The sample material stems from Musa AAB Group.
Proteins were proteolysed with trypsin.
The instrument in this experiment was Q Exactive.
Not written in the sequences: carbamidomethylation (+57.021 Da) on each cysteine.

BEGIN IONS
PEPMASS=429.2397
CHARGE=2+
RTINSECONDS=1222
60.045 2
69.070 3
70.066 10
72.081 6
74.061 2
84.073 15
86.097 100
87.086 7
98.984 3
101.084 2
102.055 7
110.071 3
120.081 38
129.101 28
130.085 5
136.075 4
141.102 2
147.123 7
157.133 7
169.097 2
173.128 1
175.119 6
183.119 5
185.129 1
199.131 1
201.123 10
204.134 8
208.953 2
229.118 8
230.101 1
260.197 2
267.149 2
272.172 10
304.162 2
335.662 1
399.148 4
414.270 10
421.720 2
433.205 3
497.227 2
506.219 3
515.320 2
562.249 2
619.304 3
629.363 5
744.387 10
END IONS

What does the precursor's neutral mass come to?
In daltons, 856.465, from (m/z − 1.00728) × 2.

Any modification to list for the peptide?
No reportable modification.

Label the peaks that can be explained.
204.13 = y2, 414.27 = y4, 515.32 = y5, 629.36 = y6, 744.39 = y7, 229.12 = b2, 129.10 = y1-H2O, 130.09 = y1-NH3, 201.12 = a2, 70.07 = imm(P), 74.06 = imm(T), 86.10 = imm(L/I)

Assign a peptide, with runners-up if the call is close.
1. IDNTPIGK, 0.99

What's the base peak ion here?
The annotation at m/z 86.097 is imm(L/I), which stands for the immonium ion of leucine or isoleucine.

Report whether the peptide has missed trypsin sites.
Count: 0.

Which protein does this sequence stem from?
Pectin acetylesterase (GSMUA_47580.1, A0A804JT64, Musa acuminata), residues 388 to 395 (shared; other genes: 4).